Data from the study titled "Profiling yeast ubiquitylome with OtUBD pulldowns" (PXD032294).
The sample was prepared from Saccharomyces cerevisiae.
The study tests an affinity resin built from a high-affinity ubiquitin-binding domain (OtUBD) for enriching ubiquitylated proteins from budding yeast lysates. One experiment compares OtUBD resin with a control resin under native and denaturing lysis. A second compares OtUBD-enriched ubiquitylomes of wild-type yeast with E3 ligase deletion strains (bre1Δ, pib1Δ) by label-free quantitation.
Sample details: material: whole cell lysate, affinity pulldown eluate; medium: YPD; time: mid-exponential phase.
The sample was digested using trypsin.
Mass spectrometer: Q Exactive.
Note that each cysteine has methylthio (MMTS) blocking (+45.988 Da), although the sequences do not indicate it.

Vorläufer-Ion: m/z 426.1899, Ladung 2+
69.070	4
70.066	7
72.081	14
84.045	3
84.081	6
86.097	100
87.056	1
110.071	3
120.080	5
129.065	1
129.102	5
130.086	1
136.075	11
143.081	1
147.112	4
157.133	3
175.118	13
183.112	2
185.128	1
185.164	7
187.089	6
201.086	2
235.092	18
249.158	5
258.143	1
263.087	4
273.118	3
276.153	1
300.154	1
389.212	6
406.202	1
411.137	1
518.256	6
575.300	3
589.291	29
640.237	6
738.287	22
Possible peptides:
#1 ICAEVDR - 99%
Modified residues: only the fixed ones
Precursor error: -2.9 ppm
Explained intensity: 72%
Cleavages seen: 5 of 6
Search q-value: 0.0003
Taxon: Saccharomyces cerevisiae
Observed mass: 850.365 Da
Order not shown by the fragments: V5-D6
Peak annotations:
175.118	y1
389.212	y3
518.256	y4
589.291	y5
738.287	y6
263.087	b2
273.118	y2-NH3
235.092	a2
201.086	int AE
300.154	int AEV
72.081	V immonium
84.045	E-H2O immonium
86.097	L/I immonium